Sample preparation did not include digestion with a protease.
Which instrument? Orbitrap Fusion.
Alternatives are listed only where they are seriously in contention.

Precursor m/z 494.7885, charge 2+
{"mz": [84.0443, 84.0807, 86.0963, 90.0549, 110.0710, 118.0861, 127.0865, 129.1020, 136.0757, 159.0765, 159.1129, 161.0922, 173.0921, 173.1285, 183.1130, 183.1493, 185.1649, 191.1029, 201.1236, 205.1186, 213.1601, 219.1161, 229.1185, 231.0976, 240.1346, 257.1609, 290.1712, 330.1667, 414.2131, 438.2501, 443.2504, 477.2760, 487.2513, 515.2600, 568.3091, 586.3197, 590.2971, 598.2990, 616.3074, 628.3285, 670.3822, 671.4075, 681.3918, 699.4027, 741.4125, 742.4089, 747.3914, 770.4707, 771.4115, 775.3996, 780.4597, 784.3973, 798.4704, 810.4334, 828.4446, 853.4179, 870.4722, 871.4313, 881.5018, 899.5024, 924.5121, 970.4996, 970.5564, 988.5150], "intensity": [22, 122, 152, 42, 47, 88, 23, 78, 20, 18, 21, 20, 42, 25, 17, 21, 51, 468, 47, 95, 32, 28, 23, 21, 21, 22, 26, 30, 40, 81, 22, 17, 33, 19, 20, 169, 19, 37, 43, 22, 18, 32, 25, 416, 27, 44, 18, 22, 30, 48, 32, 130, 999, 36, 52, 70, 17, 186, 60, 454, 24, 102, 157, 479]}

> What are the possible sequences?
KQTEVLVTA
Match confidence: secure, 99%

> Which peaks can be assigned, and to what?
84.04 -> E-H2O immonium, 84.08 -> K-NH3 immonium, 86.10 -> L/I immonium, 90.05 -> y(1), 173.09 -> y(2)-H2O, 173.13 -> internal VT-CO, 183.11 -> internal VT-H2O, 185.16 -> internal VL-CO, 191.10 -> y(2), 201.12 -> internal VT, 213.16 -> internal VL, 229.12 -> internal EV, 231.10 -> internal TE, 240.13 -> b(2)-NH3, 257.16 -> b(2), 290.17 -> y(3), 330.17 -> internal TEV, 443.25 -> internal TEVL, 487.25 -> b(4), 568.31 -> b(5)-H2O, 586.32 -> b(5), 671.41 -> a(6), 681.39 -> b(6)-H2O, 699.40 -> b(6), 780.46 -> b(7)-H2O, 798.47 -> b(7), 881.50 -> b(8)-H2O